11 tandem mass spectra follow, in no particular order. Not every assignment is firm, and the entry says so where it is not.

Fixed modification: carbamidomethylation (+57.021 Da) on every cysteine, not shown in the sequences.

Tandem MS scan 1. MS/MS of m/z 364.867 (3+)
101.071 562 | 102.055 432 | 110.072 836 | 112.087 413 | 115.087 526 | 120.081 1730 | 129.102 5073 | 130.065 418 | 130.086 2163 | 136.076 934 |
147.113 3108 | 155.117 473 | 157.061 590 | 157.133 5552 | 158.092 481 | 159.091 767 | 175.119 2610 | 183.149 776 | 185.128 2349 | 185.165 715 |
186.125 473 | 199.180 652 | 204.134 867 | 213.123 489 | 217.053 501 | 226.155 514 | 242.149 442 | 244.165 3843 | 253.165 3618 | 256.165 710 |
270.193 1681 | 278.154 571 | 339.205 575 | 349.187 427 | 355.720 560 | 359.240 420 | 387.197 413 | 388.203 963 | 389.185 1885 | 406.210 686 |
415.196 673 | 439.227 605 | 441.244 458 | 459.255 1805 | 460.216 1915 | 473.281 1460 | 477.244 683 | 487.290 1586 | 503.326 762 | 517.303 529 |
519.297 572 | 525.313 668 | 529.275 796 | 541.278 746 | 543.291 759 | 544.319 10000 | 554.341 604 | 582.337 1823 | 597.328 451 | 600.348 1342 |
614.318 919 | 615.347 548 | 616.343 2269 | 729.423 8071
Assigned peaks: y1 +K 147.113, y2 +M 278.154, y3 +Q 406.210, y4 +I 519.297, y5 +P 616.343, b3 +KYG 349.187, b4 +Q 477.244, y1-18 129.102, y1-17 130.086, y3-18 388.203, y3-17 389.185, b4-17 460.216, Q immonium 101.071, Y immonium 136.076
Top hit: KYGQPIQMK
Confidence in the match: 99%
Theoretical neutral mass: 1091.5798 Da
Backbone bonds with an ion: 6 of 8
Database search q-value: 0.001
Protein: Heat shock 70 kDa protein 4L (Hspa4l, P48722)
Residues: 683-691

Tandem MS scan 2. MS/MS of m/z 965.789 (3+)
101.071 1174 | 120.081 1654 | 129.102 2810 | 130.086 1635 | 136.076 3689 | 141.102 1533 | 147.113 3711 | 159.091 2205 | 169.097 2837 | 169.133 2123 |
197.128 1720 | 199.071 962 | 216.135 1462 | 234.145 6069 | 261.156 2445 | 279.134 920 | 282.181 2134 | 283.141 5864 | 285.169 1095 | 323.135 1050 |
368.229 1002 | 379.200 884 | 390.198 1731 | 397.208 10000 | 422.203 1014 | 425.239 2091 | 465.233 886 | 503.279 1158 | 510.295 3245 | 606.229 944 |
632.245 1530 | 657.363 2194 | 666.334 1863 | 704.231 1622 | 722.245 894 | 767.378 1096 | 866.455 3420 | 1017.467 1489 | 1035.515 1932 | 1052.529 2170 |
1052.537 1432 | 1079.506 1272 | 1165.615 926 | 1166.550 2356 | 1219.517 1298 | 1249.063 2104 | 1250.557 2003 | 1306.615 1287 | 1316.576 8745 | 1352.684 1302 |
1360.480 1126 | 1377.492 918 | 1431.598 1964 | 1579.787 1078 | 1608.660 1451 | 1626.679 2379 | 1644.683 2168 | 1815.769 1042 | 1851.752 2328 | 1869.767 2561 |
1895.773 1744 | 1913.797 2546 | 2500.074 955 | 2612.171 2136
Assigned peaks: y1 +K 147.113, y5 666.334, y6 +T 767.378, y8 +SY 1017.467, y10 +SD 1219.517, y11 +P 1316.576, y12 +D 1431.598, b2 +QR 285.169, b8 866.455, b9 +W 1052.529, b10 +I 1165.615, b14 1579.787, y1-18 129.102, y1-17 130.086, y22-17^2+ 1249.063, b9-17 1035.515, a1 101.071, internal PGQ 283.141, Y immonium 136.076, W immonium 159.091
Top hit: QRPGQGLEWIGEIDPSDSYTNYNQK
Confidence in the match: 90%
Theoretical neutral mass: 2894.3471 Da
Backbone bonds with an ion: 11 of 24
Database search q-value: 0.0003

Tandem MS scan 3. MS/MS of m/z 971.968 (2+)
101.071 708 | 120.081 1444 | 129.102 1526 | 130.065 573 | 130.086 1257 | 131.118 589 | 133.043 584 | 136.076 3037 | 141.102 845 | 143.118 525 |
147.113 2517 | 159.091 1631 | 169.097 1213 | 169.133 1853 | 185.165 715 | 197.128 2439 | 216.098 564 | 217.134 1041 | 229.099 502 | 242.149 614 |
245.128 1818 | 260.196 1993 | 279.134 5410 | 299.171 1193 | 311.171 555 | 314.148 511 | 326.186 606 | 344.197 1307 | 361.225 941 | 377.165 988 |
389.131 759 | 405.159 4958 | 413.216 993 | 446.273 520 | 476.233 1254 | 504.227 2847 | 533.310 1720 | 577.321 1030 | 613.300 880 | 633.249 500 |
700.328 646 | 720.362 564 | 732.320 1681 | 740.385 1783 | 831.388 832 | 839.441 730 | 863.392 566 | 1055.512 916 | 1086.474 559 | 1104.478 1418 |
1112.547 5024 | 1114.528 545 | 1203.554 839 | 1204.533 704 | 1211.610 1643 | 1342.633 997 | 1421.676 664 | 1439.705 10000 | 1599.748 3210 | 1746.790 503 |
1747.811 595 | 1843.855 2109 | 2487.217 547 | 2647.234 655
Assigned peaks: y1 +K 147.113, y2 +I 260.196, y5 +STE 577.321, y6 +Y 740.385, y7 +V 839.441, y9 +SE 1055.512, y10 +G 1112.547, y11 +V 1211.610, y13 +PM 1439.705, y13^2+ 720.362, y14 +C 1599.748, y15 +F 1746.790, y16 +P 1843.855, b2 +VP 197.128, b3 +F 344.197, b4 +C 504.227, b6 +PM 732.320, b7 +V 831.388, b10 +GSE 1104.478, b11 +V 1203.554, y1-18 129.102, y1-17 130.086, y8-17^2+ 476.233, b3-18 326.186, b10-18 1086.474, a2 169.133, internal PF-28 217.134, internal PM 229.099, internal PF 245.128, internal CPM 389.131, internal PFC 405.159, internal PFCPM 633.249, F immonium 120.081, C(cam) immonium 133.043, Y immonium 136.076
Top hit: VPFCPMVGSEVYSTEIK
Confidence in the match: 99%
Theoretical neutral mass: 1941.9216 Da
Backbone bonds with an ion: 12 of 16
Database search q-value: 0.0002
Protein: RuvB-like 1 (Ruvbl1, P60122)
Residues: 91-107

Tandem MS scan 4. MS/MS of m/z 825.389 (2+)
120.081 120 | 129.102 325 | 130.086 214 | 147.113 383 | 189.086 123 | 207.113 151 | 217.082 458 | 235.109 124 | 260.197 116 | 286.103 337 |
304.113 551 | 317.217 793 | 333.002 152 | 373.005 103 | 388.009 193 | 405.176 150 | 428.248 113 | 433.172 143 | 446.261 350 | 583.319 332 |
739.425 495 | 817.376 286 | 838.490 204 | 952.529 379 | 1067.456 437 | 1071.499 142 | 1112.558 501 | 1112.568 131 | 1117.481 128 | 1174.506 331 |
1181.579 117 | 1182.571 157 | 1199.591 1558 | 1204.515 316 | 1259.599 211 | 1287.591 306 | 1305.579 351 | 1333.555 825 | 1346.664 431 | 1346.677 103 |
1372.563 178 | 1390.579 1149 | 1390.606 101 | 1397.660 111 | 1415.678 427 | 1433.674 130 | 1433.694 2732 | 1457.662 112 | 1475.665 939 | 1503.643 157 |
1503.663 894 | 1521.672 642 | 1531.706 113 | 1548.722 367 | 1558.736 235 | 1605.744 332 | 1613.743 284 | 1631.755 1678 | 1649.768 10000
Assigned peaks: y1 +K 147.113, y2 +L 260.197, y3 +G 317.217, y4 +E 446.261, y5 +H 583.319, y6 +R 739.425, y7 +V 838.490, y8 +N 952.529, y9 +C 1112.558, y10 +S 1199.591, y11 +F 1346.664, y12 +S 1433.694, y13 +D 1548.722, b2 +TD 217.082, b3 +S 304.113, b9 1067.456, b10 +H 1204.515, b11 +E 1333.555, b12 +G 1390.579, b13 +L 1503.663, y1-18 129.102, y1-17 130.086, y4-18 428.248, y10-18 1181.579, y10-17 1182.571, y12-18 1415.678, y13-17 1531.706, b3-18 286.103, b4-18 433.172, b12-18 1372.563, a2 189.086, a13 1475.665, p 1649.768, internal SF-28 207.113, internal SF 235.109, F immonium 120.081
Top hit: TDSFSCNVRHEGLK
Confidence in the match: 99%
Theoretical neutral mass: 1648.7628 Da
Backbone bonds with an ion: 13 of 13
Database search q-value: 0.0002

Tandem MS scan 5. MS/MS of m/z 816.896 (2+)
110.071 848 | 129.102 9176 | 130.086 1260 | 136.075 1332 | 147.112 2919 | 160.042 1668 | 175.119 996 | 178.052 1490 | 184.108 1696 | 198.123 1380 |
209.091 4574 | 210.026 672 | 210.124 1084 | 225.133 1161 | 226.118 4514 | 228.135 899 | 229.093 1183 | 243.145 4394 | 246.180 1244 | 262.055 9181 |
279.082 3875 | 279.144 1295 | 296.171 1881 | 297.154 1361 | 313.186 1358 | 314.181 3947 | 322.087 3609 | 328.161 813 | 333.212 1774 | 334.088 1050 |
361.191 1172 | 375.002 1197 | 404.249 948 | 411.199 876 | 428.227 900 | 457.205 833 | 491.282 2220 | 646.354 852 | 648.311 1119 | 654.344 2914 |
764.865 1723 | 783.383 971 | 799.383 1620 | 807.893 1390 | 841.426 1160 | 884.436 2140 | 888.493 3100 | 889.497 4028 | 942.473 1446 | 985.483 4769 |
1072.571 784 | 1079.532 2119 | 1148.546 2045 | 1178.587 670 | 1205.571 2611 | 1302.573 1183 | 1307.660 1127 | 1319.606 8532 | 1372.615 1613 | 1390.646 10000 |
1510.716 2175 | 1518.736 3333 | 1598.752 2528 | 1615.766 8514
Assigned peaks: y1 +K 147.112, y2 +V 246.180, y3 +S 333.212, y4 +A 404.249, y5 +S 491.282, y6 +Y 654.344, y7 +E 783.383, y8 +T 884.436, y9 +T 985.483, y10 +Y 1148.546, y11 +G 1205.571, y12 +N 1319.606, y13 +A 1390.646, y14 +K 1518.736, b2 +NK 243.145, b3 +A 314.181, b4 +N 428.227, b6 +GY 648.311, y1-18 129.102, y1-17 130.086, y12-17 1302.573, b2-18 225.133, b2-17 226.118, b3-18 296.171, b3-17 297.154, b4-17 411.199, p-18^2+ 807.893, Y immonium 136.075
Top hit: NKANGYTTEYSASVK
Confidence in the match: 99%
Theoretical neutral mass: 1631.7791 Da
Backbone bonds with an ion: 14 of 14
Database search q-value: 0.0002

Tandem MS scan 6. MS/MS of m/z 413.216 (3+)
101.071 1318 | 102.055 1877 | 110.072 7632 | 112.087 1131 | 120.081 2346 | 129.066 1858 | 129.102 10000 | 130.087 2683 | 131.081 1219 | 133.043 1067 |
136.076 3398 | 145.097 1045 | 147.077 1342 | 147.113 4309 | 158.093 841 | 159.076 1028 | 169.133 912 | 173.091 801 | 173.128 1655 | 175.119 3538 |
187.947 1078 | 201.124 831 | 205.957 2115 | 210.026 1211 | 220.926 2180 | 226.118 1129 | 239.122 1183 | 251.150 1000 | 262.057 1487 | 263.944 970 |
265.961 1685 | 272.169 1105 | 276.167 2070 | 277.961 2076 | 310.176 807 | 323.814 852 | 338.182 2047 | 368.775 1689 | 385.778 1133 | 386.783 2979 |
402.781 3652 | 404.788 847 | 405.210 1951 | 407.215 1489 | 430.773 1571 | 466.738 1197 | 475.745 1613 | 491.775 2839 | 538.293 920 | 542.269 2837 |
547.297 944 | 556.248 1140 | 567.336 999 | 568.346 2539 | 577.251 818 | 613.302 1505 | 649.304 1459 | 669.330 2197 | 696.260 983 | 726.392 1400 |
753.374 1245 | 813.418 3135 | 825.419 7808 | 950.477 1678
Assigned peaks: y1 +R 175.119, y2 +T 276.167, y3 +E 405.210, y4 +H 542.269, y5 +A 613.302, y6 +L 726.392, y7 +S 813.418, y7^2+ 407.215, y8 +H 950.477, y8^2+ 475.745, y1-17 158.093, y8-18^2+ 466.738, a2 147.077, internal SLH 338.182, E immonium 102.055, H immonium 110.072, R-17 immonium 112.087
Top hit: SSLHSLAHETR
Confidence in the match: 99%
Theoretical neutral mass: 1236.6211 Da
Backbone bonds with an ion: 8 of 10
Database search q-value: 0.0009
Protein: Centrosomal protein 43 (Cep43, Q66JX5)
Residues: 215-225

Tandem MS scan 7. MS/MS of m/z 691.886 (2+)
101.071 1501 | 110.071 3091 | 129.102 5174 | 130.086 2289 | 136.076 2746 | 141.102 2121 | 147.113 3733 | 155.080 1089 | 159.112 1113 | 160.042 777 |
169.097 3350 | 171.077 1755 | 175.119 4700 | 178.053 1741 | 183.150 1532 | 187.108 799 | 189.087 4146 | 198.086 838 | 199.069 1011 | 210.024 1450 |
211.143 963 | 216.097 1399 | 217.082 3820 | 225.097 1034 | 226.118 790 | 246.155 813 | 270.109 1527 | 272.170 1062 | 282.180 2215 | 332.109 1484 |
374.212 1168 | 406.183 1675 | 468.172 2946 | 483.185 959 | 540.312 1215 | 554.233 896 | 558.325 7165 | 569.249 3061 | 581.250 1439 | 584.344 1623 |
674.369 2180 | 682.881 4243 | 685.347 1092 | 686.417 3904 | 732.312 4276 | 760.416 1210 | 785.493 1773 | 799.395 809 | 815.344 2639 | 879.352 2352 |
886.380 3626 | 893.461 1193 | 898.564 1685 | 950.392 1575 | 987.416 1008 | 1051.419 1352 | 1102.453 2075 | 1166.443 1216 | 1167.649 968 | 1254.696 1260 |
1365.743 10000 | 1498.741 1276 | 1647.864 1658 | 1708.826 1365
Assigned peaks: y1 +K 147.113, y6 558.325, y7 +K 686.417, y8 +V 785.493, y9 +L 898.564, b2 +ES 217.082, y1-18 129.102, y1-17 130.086, y6-18 540.312, b2-18 199.069, b5-17 468.172, b6-17 581.250, a2 189.087, p-18^2+ 682.881, internal GAS-18 198.086, internal GAS 216.097, internal PGA 226.118
Top hit: ESGPNLVKPGASVK
Confidence in the match: 90%
Theoretical neutral mass: 1381.7565 Da
Backbone bonds with an ion: 6 of 13
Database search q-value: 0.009
Protein: Anti-acid phosphatase variable light chain 11 (A2MY48)
Residues: 6-19

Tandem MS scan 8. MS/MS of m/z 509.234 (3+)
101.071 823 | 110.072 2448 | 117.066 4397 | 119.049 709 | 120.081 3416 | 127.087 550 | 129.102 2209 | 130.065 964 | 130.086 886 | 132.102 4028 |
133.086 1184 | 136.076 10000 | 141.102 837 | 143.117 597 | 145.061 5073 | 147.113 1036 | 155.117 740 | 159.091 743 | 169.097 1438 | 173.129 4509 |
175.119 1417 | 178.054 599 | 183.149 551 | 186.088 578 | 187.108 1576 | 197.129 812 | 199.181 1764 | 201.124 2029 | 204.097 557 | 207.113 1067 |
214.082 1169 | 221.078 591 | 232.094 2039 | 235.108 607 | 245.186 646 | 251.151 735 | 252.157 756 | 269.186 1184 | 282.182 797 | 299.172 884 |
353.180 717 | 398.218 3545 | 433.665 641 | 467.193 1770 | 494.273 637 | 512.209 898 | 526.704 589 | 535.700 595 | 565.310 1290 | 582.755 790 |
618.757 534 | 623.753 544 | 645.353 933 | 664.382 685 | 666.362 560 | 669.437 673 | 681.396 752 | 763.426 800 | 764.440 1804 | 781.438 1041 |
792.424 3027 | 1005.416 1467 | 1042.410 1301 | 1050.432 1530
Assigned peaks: nothing assigned
Top hit: unassigned

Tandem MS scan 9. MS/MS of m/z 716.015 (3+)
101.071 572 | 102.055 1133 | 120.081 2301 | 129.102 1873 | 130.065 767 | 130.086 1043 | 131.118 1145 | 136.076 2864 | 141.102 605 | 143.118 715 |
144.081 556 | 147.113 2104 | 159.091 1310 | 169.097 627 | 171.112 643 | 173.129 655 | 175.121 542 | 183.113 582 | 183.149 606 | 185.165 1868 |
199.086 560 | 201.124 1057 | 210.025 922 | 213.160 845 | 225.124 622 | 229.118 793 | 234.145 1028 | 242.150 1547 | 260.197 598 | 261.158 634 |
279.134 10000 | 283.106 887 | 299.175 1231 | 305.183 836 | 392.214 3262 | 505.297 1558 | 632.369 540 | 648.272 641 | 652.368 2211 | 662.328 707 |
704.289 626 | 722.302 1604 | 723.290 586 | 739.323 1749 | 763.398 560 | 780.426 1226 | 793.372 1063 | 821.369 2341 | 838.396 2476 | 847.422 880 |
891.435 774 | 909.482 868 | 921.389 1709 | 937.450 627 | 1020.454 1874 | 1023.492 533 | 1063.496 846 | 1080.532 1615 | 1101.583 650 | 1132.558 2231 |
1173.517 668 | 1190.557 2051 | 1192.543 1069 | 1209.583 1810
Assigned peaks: nothing assigned
Top hit: no reliable match

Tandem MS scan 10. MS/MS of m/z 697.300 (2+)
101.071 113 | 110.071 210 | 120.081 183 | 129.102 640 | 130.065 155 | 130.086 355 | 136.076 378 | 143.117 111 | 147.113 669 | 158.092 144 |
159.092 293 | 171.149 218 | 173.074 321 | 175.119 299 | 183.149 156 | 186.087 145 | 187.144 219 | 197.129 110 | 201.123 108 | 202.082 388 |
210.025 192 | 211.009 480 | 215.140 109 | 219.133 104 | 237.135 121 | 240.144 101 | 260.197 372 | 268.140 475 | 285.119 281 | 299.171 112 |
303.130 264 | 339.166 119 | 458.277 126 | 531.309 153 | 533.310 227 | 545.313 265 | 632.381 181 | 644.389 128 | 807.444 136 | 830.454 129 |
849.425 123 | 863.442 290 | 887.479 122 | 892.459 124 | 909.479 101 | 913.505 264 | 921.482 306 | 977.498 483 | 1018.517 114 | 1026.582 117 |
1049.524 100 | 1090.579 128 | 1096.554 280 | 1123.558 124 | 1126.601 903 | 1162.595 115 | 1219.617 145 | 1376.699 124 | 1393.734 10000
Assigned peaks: nothing assigned
Top hit: unidentified

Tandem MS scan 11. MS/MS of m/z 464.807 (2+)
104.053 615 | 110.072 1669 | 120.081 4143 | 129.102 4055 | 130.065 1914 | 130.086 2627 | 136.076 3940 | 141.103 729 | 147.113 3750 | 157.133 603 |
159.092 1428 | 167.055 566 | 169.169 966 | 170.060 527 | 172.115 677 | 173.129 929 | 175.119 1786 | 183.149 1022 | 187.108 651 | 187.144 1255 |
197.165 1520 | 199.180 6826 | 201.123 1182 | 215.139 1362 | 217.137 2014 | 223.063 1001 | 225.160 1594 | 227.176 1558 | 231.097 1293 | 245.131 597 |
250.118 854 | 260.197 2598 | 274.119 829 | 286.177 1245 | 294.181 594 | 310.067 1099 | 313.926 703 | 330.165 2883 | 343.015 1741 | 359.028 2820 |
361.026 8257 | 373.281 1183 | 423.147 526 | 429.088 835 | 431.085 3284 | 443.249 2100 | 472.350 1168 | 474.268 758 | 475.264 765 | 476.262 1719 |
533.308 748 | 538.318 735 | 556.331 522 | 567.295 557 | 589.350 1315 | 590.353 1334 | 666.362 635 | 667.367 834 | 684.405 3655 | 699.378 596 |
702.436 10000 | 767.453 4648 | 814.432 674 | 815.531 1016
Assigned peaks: y1 +K 147.113, y2 +L 260.197, y3 +I 373.281, y4 +V 472.350, y6 +TE 702.436, y7 +L 815.531, b2 +LL 227.176, b5 +TEV 556.331, y1-18 129.102, y1-17 130.086, b5-18 538.318, a2 199.180, internal TEV 330.165, internal LTEV 443.249
Top hit: LLTEVILK
Confidence in the match: 90%
Theoretical neutral mass: 927.6005 Da
Backbone bonds with an ion: 6 of 7
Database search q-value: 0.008

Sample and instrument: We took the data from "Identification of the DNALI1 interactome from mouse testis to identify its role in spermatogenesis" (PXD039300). The sample originates from Mus musculus. The proteins were cleaved with trypsin. Fragment m/z values are singly charged equivalents where a charge could be assigned, and as recorded otherwise.